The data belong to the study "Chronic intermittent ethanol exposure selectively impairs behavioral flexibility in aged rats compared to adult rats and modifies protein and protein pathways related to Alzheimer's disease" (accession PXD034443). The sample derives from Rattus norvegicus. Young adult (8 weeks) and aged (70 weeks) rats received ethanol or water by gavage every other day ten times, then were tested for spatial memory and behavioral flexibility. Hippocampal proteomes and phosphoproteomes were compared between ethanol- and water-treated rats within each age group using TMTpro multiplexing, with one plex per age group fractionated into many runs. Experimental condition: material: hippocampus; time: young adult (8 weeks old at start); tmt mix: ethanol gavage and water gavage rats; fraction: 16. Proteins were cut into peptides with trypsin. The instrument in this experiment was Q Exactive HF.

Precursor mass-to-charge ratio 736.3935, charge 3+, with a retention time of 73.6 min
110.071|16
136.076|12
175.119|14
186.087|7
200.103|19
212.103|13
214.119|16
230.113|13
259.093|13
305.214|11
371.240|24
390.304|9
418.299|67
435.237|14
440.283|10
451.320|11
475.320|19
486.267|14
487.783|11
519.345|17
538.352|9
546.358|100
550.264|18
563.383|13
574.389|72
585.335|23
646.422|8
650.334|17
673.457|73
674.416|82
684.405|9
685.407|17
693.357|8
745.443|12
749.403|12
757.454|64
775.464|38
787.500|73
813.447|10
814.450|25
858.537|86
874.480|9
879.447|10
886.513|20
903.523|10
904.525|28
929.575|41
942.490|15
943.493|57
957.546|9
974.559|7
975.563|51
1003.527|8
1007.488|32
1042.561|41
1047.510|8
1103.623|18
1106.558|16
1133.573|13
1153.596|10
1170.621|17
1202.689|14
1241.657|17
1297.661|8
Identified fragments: 175.119 is y(1) | 305.214 is tag ion | 371.240 is y(3)-CH4SO | 390.304 is a(1) | 418.299 is b(1) | 435.237 is y(3) | 486.267 is y(4)-CH4SO | 546.358 is b(2) | 550.264 is y(4) | 585.335 is y(5)-CH4SO | 646.422 is a(3) | 674.416 is b(3) | 684.405 is y(6)-CH4SO | 757.454 is b(4)-H2O | 775.464 is b(4) | 813.447 is y(7)-CH4SO | 903.523 is b(5) | 942.490 is y(8)-CH4SO | 974.559 is b(6)
Candidates:
1) [TMTpro]-LQQTQAQVEEVVDIM[Oxidation]R	secure, 99%
PTMs: a TMTpro tag on the N-terminus and oxidation on M15
Calculated mass: 2206.1588 Da
Precursor mass error: -0.1 ppm
Explained intensity: 35%
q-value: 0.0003
Taxon: Rattus norvegicus
Order taken from the database: Q7-V12, I14-M15